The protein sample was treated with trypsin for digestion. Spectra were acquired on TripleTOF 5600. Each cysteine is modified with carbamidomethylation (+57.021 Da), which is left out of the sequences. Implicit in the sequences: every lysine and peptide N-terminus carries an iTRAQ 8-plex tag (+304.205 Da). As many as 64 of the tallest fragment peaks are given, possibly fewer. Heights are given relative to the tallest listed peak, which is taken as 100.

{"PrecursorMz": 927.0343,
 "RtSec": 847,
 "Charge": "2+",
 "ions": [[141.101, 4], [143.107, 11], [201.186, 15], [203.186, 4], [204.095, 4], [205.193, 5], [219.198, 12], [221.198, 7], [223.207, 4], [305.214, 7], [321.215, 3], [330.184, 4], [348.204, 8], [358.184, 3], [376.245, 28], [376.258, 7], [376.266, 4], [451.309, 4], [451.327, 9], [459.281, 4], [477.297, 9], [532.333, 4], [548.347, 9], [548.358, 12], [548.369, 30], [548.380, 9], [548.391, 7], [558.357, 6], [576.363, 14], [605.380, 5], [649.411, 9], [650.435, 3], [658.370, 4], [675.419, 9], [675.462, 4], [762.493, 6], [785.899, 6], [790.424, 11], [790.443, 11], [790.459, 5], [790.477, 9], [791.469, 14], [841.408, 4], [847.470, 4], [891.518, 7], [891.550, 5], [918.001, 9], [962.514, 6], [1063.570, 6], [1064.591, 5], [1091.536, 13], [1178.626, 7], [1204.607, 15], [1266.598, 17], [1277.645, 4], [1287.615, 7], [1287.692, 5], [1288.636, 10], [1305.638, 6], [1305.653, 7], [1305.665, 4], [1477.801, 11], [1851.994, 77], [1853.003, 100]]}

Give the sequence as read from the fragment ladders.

Precursor neutral mass is 1852.054 Da (m/z 927.0343, charge state 2+).

y series read C-terminus first; origin at water plus a proton (19.018):
y1 451.327: +432.309 = K(+304.21)
y2 548.369: +97.042 = P
y3 649.411: +101.042 = T
y4 762.493: +113.082 = L/I
y5 891.550: +129.057 = E
y(n) 1178.626: +287.076 = a stretch of undetermined residues
y(n) 1477.801: +299.175 = a gap that could be L/I + W
Gap from the last y ion to MH+: 375.26 = A with the terminal +304.21

The b ladder begins at 1.007 (a proton) and is read from the N-terminus:
b1 376.245: +375.238 = A with the terminal +304.21
b2 477.297: +101.052 = T
b3 576.363: +99.066 = V
b5 790.459: +214.096 = a gap that could be D + V
b6 847.470: +57.011 = G
b7 962.514: +115.044 = D

b 576.363 plus y 1178.626 differs from the neutral mass plus two protons by 99.08 = V
b 790.459 plus y 1178.626 differs from the neutral mass plus two protons by 115.02 = D

This spectrum was matched to ATVVDGDELTPK, which has a computed mass of 1852.040 Da. The mass differences alone cannot distinguish L from I.

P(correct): 99%
Peak identities: {"cleaved tag": 305.214, "b(1)+": 376.245, "y(1)+": 451.327, "b(2)-H2O+": 459.281, "b(2)+": 477.297, "y(2)+": 548.369, "b(3)-H2O+": 558.357, "b(3)+": 576.363, "y(3)+": 649.411, "y(4)+": 762.493, "b(5)+": 790.459, "b(6)+": 847.470, "y(5)+": 891.550, "b(7)+": 962.514, "b(8)+": 1091.536, "y(8)+": 1178.626, "b(10)-H2O+": 1287.692, "b(10)+": 1305.665, "y(11)+": 1477.801}